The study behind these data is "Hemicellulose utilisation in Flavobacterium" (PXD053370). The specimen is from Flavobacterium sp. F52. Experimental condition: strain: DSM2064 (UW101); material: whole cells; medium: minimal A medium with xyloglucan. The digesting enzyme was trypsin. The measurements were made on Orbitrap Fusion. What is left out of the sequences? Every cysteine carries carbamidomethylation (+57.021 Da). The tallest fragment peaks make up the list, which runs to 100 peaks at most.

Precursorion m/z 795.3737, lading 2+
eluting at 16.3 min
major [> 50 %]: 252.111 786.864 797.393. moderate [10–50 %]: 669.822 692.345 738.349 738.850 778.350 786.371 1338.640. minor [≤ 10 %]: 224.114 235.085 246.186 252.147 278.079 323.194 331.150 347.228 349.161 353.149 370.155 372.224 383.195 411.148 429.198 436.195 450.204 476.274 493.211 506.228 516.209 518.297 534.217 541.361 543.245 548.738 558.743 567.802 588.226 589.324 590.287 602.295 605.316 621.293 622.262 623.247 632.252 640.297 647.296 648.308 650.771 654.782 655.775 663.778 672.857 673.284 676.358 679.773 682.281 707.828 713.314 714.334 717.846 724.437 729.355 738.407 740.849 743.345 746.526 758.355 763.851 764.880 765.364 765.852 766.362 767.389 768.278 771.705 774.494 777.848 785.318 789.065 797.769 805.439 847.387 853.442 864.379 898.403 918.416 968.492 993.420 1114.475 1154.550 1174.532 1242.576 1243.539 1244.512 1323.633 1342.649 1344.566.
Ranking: {"NHPSGEYISEETVK": 0.99}
PTMs: none | Share of listed intensity explained: 57% | Bonds covered: 12 of 13 | Neutral mass: 1588.733 Da | Order not shown by the fragments: V13-K14
Fragment assignments: 224.114 [a_2+] | 235.085 [b_2-NH3+] | 246.186 [y_2+] | 252.111 [b_2+] | 331.150 [b_3-H2O+] | 347.228 [y_3+] | 349.161 [b_3+] | 436.195 [b_4+] | 476.274 [y_4+] | 493.211 [b_5+] | 534.217 [int PSGEY] | 548.738 [b_10-H2O++] | 605.316 [y_5+] | 621.293 [y_11++] | 622.262 [b_6+] | 663.778 [b_12-H2O++] | 669.822 [y_12++] | 692.345 [y_6+] | 713.314 [b_13-H2O++] | 729.355 [y_13-H2O++] | 738.349 [y_13++] | 738.850 [y_13++ M+1] | 785.318 [b_7+] | 786.371 [precursor-H2O++] | 786.864 [precursor-NH3++] | 805.439 [y_7+] | 898.403 [b_8+] | 968.492 [y_8+] | 1114.475 [b_10+] | 1154.550 [y_10+] | 1243.539 [b_11+] | 1338.640 [y_12+] | 1344.566 [b_12+]